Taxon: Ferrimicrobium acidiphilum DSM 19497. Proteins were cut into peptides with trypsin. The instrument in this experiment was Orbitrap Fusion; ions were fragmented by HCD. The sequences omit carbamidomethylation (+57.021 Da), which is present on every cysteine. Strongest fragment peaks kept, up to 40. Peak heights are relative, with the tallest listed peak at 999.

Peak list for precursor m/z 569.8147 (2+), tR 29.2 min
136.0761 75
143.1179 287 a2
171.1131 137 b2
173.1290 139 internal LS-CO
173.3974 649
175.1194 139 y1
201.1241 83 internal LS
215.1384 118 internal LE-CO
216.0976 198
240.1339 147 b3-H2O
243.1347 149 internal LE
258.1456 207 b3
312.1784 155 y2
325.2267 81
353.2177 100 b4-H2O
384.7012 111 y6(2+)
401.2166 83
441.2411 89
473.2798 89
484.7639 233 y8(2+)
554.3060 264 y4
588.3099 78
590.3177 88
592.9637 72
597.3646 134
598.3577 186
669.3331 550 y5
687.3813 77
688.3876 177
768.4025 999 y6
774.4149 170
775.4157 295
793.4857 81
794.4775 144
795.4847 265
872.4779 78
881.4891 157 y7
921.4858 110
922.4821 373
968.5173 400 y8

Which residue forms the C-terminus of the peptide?
The residue is arginine (R).

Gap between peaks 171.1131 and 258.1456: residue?
They sit 87.0325 apart, and that matches serine (S) (residue mass 87.0320).

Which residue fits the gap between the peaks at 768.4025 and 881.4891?
The gap is 113.0866, which matches leucine or isoleucine (L/I), residue mass 113.0841.

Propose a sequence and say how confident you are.
GLSIVDLEHR
Conf.: high
Close rivals: none

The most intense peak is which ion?
m/z 768.4025 is y6: the last 6 residues (VDLEHR), charge 1+.

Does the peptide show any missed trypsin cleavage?
No missed sites.